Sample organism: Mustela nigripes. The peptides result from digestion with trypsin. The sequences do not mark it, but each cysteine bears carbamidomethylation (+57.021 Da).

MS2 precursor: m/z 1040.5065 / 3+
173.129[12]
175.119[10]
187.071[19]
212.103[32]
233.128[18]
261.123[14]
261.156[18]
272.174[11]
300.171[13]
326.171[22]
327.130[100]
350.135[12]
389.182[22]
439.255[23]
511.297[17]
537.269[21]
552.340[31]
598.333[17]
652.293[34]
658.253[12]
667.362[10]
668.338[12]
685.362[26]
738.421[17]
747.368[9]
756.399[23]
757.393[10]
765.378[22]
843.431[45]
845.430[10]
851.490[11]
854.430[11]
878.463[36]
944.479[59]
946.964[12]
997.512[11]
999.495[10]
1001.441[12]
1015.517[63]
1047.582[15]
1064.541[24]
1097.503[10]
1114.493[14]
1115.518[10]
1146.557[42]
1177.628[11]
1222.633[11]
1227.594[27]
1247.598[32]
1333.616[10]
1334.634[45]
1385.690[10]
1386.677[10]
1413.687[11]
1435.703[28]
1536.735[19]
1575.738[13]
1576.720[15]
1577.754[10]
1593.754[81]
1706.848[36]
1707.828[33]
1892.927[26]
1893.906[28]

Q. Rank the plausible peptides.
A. EGYPNDPIDLLWLGTTSTMATSASSHLNK (secure, 99%)

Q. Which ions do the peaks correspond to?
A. 187.07: b2; 212.10: internal-PN; 233.13: internal-YP-CO; 261.12: internal-YP; 261.16: y2; 272.17: internal-LW-CO; 300.17: internal-LW; 326.17: internal-DPI; 327.13: internal-PND; 350.14: b3; 439.26: internal-PIDL; 511.30: y4; 537.27: internal-PNDPI; 552.34: internal-PIDLL; 598.33: y5; 652.29: internal-PNDPID; 658.25: b6-H2O; 667.36: y6-H2O; 668.34: y6-NH3; 685.36: y6; 738.42: internal-PIDLLW; 756.40: y7; 843.43: y8; 944.48: y9; 946.96: y18++; 997.51: y10-H2O; 1015.52: y10; 1114.49: b10; 1146.56: y11; 1222.63: y23++; 1227.59: b11; 1247.60: y12; 1334.63: y13; 1385.69: y26++; 1413.69: b12; 1435.70: y14; 1536.74: y15; 1575.74: y16-H2O; 1576.72: y16-NH3; 1593.75: y16; 1706.85: y17; 1892.93: y18